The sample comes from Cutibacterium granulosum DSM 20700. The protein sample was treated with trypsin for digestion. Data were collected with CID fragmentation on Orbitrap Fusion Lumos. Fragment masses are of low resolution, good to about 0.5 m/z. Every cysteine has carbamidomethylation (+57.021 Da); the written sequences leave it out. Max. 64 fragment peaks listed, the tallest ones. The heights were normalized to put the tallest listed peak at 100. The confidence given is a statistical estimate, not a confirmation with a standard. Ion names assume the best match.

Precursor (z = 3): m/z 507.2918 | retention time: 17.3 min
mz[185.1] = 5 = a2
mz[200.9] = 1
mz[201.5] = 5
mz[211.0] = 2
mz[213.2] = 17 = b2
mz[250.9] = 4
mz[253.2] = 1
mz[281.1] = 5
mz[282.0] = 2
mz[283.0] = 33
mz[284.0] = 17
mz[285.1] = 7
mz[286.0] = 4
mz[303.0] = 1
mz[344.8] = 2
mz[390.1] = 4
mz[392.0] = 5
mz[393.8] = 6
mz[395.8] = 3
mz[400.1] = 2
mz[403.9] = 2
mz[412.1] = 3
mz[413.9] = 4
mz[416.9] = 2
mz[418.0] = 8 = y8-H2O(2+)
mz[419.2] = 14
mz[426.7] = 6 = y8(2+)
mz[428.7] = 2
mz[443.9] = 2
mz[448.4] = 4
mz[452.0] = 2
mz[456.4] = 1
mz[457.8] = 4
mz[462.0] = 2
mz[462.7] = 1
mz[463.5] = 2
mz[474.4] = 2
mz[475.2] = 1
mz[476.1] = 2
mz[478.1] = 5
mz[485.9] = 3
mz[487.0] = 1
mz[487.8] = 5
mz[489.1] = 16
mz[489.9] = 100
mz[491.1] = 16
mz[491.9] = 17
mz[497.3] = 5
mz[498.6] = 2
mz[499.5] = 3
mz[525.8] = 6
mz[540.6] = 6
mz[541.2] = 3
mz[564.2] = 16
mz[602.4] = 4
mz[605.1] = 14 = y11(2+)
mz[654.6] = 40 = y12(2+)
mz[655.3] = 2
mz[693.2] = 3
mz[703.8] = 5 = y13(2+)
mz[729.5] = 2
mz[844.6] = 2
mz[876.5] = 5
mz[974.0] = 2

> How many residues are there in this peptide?
Length: 14 residues.

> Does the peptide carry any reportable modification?
Negative.

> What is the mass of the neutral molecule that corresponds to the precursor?
It is 1518.854 Da, since (m/z − 1.00728) × 3 gives that value.

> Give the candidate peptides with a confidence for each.
IVVQVEAANSKPHK
Estimated confidence: almost certain, 98%

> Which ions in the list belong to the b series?
b2.

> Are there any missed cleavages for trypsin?
Zero missed sites.